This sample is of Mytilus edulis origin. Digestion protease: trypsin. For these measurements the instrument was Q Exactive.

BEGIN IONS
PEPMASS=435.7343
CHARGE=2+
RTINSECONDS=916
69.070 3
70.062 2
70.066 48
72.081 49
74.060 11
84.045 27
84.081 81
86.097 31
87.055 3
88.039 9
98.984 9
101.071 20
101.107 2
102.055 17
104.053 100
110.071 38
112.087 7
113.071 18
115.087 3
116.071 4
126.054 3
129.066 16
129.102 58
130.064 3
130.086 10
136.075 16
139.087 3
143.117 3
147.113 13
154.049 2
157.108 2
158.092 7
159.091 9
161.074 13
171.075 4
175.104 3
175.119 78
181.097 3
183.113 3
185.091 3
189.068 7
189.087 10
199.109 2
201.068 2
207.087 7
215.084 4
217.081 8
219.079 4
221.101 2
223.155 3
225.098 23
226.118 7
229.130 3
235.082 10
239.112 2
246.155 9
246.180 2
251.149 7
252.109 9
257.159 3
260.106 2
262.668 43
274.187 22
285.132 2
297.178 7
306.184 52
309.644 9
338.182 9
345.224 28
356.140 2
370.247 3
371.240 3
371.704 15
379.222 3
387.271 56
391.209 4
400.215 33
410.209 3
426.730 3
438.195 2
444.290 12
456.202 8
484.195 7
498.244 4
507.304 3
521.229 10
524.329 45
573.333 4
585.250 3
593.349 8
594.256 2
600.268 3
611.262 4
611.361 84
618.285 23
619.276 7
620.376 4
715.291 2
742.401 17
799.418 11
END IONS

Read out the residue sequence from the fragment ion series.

The neutral mass is 869.454 Da for the 2+ precursor at m/z 435.7343.

Here is the y series, read from the C-terminus and starting from water plus a proton (19.018):
y1 175.119: +156.101 = R
y2 274.187: +99.068 = V
y3 387.271: +113.084 = L/I
y4 524.329: +137.058 = H
y5 611.361: +87.032 = S
y6 742.401: +131.040 = M
y7 799.418: +57.017 = G
From the last y ion up to MH+: 71.04 = A

Series: b; read from: N-terminus; start: a proton (1.007):
b? 129.066: +128.059 = possibly Q, or A + G
b? 260.106: +131.040 = M
b? 484.195: +224.089 = possibly H + S
What remains between the final b ion and the whole peptide (MH+, less water)? 368.26 = a gap of unknown composition

Spectrum assigned to AGMSHIVR (calc. 869.454 Da). The steps do not tell L from I, so the letters chosen there are not shown by the ladders.

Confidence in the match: 0.99
Fragment matches: 72.081 [imm(V)]; 86.097 [imm(L/I)]; 101.071 [a2]; 104.053 [imm(M)]; 110.071 [imm(H)]; 112.087 [imm(R-NH3)]; 129.066 [b2]; 157.108 [y1-H2O]; 158.092 [y1-NH3]; 161.074 [internal GM-CO]; 175.119 [y1]; 189.068 [internal GM]; 201.068 [internal MS-H2O]; 207.087 [internal SH-H2O]; 219.079 [internal MS]; 223.155 [internal HI-CO]; 225.098 [internal SH]; 251.149 [internal HI]; 257.159 [y2-NH3]; 260.106 [b3]; 262.668 [y4++]; 274.187 [y2]; 297.178 [y5-H2O++]; 306.184 [y5++]; 338.182 [internal SHI]; 356.140 [internal MSH]; 370.247 [y3-NH3]; 371.704 [y6++]; 387.271 [y3]; 391.209 [y7-H2O++]; 400.215 [y7++]; 426.730 [precursor-H2O++]; 456.202 [a5]; 484.195 [b5]; 507.304 [y4-NH3]; 524.329 [y4]; 593.349 [y5-H2O]; 611.361 [y5]; 742.401 [y6]; 799.418 [y7]